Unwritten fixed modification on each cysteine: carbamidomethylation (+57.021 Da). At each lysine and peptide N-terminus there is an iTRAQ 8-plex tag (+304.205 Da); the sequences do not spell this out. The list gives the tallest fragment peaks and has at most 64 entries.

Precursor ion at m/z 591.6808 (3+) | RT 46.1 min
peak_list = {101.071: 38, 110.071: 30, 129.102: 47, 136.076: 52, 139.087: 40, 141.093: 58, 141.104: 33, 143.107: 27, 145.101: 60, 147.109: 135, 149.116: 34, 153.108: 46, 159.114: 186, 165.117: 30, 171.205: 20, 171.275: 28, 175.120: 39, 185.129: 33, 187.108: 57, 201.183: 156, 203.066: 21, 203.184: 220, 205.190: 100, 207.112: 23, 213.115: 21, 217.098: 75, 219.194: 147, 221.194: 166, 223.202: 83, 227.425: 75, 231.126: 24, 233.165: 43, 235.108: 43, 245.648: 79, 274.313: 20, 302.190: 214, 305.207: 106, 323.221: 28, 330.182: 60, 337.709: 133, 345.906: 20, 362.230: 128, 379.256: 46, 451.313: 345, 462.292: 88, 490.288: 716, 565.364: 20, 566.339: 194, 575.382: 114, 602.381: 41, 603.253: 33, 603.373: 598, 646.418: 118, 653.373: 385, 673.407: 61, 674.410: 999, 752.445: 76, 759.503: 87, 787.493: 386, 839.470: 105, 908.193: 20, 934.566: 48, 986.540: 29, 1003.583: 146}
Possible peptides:
  GQLALFSVSDK: confident, 99%
Mods: only the fixed ones
Formula: C66[13C]14H133N19[15N]2O23
Intensity explained: 63%
Bond coverage: 10 of 10
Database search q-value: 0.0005
Protein: Bifunctional purine biosynthesis protein ATIC (ATIC, A0A452F6I8)
Protein positions: 4-14
Precursor neutral mass: 1772.021 Da
Cleavage: one end was not made by the enzyme
Order taken from the database: none
Peak identities: imm. Q = 101.07, SV internal = 187.11, SD internal = 203.07, FS-CO internal = 207.11, FS-H2O internal = 217.10, FS internal = 235.11, b1 = 362.23, y1 = 451.31, a2 = 462.29, b2 = 490.29, y2 = 566.34, a3 = 575.38, b3 = 603.37, a4 = 646.42, y3 = 653.37, b4 = 674.41, y4 = 752.45, a5 = 759.50, b5 = 787.49, y5 = 839.47, b6 = 934.57, y6 = 986.54, b7-H2O = 1003.58

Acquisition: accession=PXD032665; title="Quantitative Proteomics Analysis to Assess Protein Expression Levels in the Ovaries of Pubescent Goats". Species: Capra hircus. Conditions of this sample: strain: Anhui white goat; material: ovary; itraq mix: prepubertal and pubertal ovaries. The sample was digested using trypsin. Which instrument? Q Exactive HF.